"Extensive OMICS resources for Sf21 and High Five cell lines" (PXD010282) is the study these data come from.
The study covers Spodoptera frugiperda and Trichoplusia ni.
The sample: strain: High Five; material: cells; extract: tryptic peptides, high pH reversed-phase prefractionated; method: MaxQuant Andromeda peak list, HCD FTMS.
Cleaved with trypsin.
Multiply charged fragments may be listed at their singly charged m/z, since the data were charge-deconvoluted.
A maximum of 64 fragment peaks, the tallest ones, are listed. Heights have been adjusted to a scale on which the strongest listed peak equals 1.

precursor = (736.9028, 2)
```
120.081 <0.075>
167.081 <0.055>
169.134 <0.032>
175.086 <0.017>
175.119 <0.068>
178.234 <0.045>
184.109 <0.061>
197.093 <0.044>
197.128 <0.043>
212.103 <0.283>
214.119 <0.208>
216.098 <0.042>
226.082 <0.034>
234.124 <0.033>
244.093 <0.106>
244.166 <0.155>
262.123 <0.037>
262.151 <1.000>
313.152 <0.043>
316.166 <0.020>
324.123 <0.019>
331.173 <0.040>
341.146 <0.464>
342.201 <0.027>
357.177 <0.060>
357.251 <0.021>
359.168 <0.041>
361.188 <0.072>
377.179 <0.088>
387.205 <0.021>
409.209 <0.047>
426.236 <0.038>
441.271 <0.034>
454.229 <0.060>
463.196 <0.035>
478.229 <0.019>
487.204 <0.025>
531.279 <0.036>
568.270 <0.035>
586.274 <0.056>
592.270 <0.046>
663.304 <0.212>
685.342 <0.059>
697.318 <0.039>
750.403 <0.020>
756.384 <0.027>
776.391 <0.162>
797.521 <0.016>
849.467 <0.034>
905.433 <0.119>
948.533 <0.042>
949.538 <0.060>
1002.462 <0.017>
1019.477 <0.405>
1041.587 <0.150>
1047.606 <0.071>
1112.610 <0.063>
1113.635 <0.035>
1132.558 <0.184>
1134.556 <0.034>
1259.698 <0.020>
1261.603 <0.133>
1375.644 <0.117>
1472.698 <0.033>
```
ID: VNFAN[Deamidated]ELEVVIPK
Confidence in the match: 70%
Competing matches: something unlisted, probability 30%
Observed mass: 1471.791 Da
What each peak is: 244.166 [y2 +PK], 357.251 [y3 +I], 797.521 [y7], 1041.587 [y9 +N[Deamidated]E], 1112.610 [y10 +A], 1259.698 [y11 +F], 214.119 [b2 +VN], 361.188 [b3 +F], 197.093 [b2-NH3], 120.081 [imm. F]